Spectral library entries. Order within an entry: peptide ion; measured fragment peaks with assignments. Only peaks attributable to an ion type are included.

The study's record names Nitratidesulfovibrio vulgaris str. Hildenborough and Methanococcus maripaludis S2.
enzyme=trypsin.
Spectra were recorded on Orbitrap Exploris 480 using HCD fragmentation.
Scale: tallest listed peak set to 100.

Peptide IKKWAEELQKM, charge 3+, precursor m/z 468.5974
101.0717:17 "imm Q";102.0558:22 "imm E";104.0529:39 "imm M"
150.0588:43 "y1";159.0924:15 "imm W";242.1868:19 "b2"
278.1548:41 "y2";388.2038:14 "y3-H2O";389.1844:18 "y3-NH3"
406.2184:13 "y3";462.9198:16 "precursor-NH3+++";499.7908:19 "b8++"
514.3121:14 "internal KKWA";519.2948:23 "y4";581.8004:60 "y9++"
627.8551:13 "b10++";645.8483:100 "y10++";648.3395:29 "y5"
777.3876:17 "y6";885.4804:41 "b7";1034.4983:28 "y8"
Estimated probability: 99%

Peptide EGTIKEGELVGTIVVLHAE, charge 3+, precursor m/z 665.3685
102.0551:29 "a1";110.0715:39 "imm H";201.0875:12 "y2-H2O"
356.1570:76 "y3";371.2299:11 "internal IKE";444.2102:12 "internal KEGE"
449.2874:13 "internal VVLH";460.7656:18 "y9-H2O++";469.2419:36 "y4"
557.2944:43 "b11++";568.3104:51 "y5";598.8148:12 "b12-H2O++"
667.3786:100 "y6";780.4656:26 "y7";826.3969:25 "b8-H2O"
844.4044:49 "b8";920.5218:24 "y9-H2O";938.5309:51 "y9"
957.4911:85 "b9";1196.6161:23 "b12-H2O"
Estimated probability: 99%

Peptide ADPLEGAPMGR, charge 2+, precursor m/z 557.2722
102.0554:2 "imm E";159.0765:7 "a2";175.1193:6 "y1"
183.1496:45 "internal PL-CO";187.0717:4 "b2";211.1445:33 "internal PL"
213.0881:2 "internal DP";243.1351:3 "internal LE";256.1309:3 "a3"
284.1252:13 "b3";326.1722:3 "internal DPL";340.1880:17 "internal PLE"
369.2158:5 "a4";371.1936:3 "internal LEGA";397.2082:7 "b4"
443.2075:5 "y4-NH3";455.2328:4 "y9-H2O++";460.2347:35 "y4"
464.2408:60 "y9++";468.2489:5 "internal PLEGA";526.2524:7 "b5"
531.2704:8 "y5";588.2938:80 "y6";654.3116:3 "b7"
699.3254:8 "y7-H2O";717.3366:100 "y7";830.4227:34 "y8"
927.4745:13 "y9"
Estimated probability: 99%

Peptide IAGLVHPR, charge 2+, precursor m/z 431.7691
110.0717:36 "imm H";112.0878:7 "imm R-NH3";157.1343:39 "a2"
158.0928:6 "y1-NH3";175.1196:35 "y1";185.1293:24 "b2"
242.1513:31 "b3";272.1726:22 "y2";339.7084:21 "y6++"
375.2263:23 "y7++";409.2315:41 "y3";508.3007:42 "y4"
678.4077:100 "y6";749.4459:79 "y7"
Estimated probability: 99%